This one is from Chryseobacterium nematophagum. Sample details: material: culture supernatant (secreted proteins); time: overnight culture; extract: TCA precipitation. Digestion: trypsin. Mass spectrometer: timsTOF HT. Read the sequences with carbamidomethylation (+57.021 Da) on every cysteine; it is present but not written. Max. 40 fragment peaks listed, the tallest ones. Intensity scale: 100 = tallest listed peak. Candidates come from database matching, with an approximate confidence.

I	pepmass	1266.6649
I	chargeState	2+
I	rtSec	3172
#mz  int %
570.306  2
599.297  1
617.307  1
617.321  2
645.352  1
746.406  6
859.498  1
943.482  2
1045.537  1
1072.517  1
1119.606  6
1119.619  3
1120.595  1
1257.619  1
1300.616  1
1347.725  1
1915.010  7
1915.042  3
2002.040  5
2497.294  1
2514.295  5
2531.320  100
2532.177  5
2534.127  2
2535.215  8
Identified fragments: 599.297 b6-H2O; 617.307 b6; 645.352 y7; 746.406 y8; 859.498 y9; 943.482 b9; 1045.537 y20++; 1072.517 b10; 1119.606 y11; 1300.616 b12; 1347.725 y13
Peptide matches:
#1 IELSSSPQTEIN[Deamidated]LPYITATATGPK (0.80)
#2 IELSSSPQTEINLPYITATATGPK picked at isotope +1 (0.05)